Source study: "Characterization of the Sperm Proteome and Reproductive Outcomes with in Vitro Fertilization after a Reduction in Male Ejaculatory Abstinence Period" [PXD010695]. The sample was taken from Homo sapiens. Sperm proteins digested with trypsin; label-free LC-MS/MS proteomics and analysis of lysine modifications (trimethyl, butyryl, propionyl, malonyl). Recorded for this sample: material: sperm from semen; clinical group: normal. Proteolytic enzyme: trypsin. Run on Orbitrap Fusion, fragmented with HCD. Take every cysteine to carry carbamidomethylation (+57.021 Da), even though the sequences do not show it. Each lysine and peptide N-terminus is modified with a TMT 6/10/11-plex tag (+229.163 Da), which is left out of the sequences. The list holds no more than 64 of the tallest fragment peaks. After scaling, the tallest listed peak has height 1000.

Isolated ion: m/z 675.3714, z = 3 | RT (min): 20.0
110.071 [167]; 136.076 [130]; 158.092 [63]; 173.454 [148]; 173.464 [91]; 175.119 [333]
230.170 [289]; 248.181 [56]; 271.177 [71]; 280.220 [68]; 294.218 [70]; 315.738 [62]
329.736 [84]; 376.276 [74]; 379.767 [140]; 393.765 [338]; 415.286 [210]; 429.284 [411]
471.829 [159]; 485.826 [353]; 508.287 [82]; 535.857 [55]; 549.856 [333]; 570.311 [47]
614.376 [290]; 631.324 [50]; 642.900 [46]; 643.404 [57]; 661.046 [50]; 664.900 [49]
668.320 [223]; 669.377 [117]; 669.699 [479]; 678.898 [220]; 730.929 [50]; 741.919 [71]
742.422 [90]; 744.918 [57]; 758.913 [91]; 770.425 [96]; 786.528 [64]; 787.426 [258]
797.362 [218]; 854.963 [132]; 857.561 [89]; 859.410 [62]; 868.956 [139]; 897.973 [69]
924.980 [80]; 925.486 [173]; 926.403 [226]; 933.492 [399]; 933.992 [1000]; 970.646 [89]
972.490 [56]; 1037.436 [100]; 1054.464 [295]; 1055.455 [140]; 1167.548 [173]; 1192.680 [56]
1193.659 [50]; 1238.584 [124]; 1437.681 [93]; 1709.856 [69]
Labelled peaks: 136.08: immonium Y; 158.09: y1-NH3; 175.12: y1; 230.17: cleaved tag; 271.18: y2-NH3; 294.22: b1^2+; 329.74: b2^2+; 393.77: b3^2+; 429.28: b4^2+; 485.83: b5^2+; 508.29: y4; 549.86: b6^2+; 614.38: b7^2+; 668.32: y5; 669.70: p-NH3^3+; 678.90: b8^2+; 758.91: b9^2+; 786.53: b3; 787.43: b10^2+; 797.36: y6; 857.56: b4; 868.96: b11^2+; 926.40: y7; 970.65: b5; 1037.44: y8-NH3; 1054.46: y8; 1167.55: y9; 1238.58: y10; 1437.68: y12
Peptide candidates:
#1 KAQALQEECGYLR: confident, 99%
Monoisotopic mass: 2023.0926 Da
Cleavages seen: 12 of 12
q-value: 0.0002
Source protein: Neurofilament heavy polypeptide (NEFH, P12036)
Position in protein: 219-231
Protein's organism: Homo sapiens
Precursor neutral mass: 2023.092 Da